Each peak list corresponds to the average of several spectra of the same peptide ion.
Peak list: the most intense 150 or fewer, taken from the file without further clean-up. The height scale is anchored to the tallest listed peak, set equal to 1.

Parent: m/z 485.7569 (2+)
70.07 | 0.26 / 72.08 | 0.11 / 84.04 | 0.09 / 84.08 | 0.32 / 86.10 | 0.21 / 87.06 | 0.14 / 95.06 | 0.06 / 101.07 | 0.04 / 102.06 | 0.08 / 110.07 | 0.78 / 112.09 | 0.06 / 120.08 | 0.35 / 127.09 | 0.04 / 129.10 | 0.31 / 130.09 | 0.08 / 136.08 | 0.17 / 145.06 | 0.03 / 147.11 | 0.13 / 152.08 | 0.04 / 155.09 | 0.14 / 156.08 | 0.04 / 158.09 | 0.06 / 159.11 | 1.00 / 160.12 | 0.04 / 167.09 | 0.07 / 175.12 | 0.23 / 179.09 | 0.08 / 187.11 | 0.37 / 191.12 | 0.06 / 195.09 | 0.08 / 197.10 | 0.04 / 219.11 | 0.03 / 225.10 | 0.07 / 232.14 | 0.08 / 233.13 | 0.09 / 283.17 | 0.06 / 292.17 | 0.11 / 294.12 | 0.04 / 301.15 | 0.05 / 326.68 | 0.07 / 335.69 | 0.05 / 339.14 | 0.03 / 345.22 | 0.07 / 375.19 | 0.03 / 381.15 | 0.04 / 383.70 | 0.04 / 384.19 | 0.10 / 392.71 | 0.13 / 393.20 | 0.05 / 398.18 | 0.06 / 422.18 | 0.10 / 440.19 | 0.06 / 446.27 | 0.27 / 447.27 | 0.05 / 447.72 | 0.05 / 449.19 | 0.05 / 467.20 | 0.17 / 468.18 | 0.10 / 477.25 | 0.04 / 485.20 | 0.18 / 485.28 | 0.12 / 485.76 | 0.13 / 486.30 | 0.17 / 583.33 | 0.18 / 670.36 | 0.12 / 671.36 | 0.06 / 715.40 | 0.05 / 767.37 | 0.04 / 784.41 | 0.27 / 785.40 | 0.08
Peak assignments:
175.12: y1
232.14: y2
345.22: y3
446.27: y4
583.33: y5
292.17: y5++
670.36: y6
335.69: y6++
784.41: y7
392.71: y7++
187.11: b2
301.15: b3
158.09: y1-NH3
283.17: y5-H2O++
326.68: y6-H2O++
767.37: y7-NH3
383.70: y7-H2O++
384.19: y7-NH3++
159.11: a2
485.76: parent++
197.10: internal SH-CO
225.10: internal SH
339.14: internal NSH
440.19: internal NSHT
72.08: imm(V)
86.10: imm(L/I)
87.06: imm(N)
110.07: imm(H)
112.09: imm(R-NH3)
160.12: a2 isotope
393.20: y7++ isotope
447.27: y4 isotope
671.36: y6 isotope
785.40: y7 isotope
Putative peptide: SVNSHTIGR (confident)
PTMs: none
Formula: C39H67N15O14
Calculated mass: 969.4992 Da
Species: Homo sapiens

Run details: The biological source of the sample is Homo sapiens. How were the ions fragmented? By HCD.